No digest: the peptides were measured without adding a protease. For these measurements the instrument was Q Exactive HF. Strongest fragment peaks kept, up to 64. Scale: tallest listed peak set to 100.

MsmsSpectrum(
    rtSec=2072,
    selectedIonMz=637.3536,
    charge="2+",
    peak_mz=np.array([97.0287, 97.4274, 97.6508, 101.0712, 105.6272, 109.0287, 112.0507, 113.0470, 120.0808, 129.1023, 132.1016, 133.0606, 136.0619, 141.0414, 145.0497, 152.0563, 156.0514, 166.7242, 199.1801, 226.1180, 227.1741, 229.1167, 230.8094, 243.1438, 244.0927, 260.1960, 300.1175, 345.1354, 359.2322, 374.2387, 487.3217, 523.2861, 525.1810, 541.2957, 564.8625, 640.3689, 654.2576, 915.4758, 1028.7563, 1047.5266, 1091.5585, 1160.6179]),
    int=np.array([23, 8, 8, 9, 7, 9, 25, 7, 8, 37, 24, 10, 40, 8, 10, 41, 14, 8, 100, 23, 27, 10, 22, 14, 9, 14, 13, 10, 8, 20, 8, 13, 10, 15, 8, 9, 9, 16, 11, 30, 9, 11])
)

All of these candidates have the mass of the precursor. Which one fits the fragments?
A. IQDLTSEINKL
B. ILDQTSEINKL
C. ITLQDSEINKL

B

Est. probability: 99%
What each peak is: {"Q immonium": 101.0712, "y1": 132.1016, "a2": 199.1801, "b2": 227.1741, "y2": 260.1960, "y3": 374.2387, "y4": 487.3217, "y8-NH3": 915.4758, "y9": 1047.5266, "y10": 1160.6179}